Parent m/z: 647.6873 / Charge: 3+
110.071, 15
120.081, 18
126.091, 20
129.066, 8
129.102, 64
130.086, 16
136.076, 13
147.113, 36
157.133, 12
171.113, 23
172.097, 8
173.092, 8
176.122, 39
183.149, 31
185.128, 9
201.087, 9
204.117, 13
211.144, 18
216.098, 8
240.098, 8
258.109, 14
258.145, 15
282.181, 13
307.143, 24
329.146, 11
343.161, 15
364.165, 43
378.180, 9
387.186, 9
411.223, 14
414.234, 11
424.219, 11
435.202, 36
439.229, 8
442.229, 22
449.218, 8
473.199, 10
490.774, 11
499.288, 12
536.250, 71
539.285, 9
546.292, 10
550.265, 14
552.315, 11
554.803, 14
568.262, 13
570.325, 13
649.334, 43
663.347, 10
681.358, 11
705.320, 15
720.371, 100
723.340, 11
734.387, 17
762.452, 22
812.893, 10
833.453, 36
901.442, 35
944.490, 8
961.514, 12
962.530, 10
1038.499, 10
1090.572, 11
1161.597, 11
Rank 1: [Acetyl]-KGDVKPLAEQIAITAGC[Carbamidomethyl]K (99%)
Modified residues: acetylation on the N-terminus and carbamidomethylation on C17; Formula: C84H145N23O27S; Intensity explained: 70%; Order taken from the database: G2-D3, P6-L7, A8-E9
Annotated peaks:
720.371: y7
536.250: y5
129.102: y1-H2O
649.334: y6
364.165: y3
435.202: y4
147.113: y1
833.453: y8
183.149: internal PL-CO
307.143: y2
171.113: b1
762.452: b7-H2O
442.229: b4
211.144: internal PL
130.086: y1-NH3
343.161: b3
258.109: internal EQ
554.803: b10(2+)
411.223: internal PLAE
570.325: b5
282.181: internal PLA
157.133: internal LA-CO
961.514: y9
1161.597: y11
490.774: b9(2+)
424.219: b4-H2O
552.315: b5-H2O
414.234: a4
329.146: internal AEQ
546.292: b10-NH3(2+)
962.530: b9-H2O
201.087: internal AE
185.128: internal LA
539.285: internal PLAEQ
173.092: internal TA
944.490: y9-NH3
240.098: internal EQ-H2O
129.066: internal AG

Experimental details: The biological source of the sample is Homo sapiens. Conditions of this sample: clinical group: histologically normal; time: adult; material: liver; extract: SDS-PAGE gel protein fractionation; method: gel fractionation, LTQ Orbitrap Elite; fraction: 10. enzyme=trypsin. The experiment used HCD for fragmentation.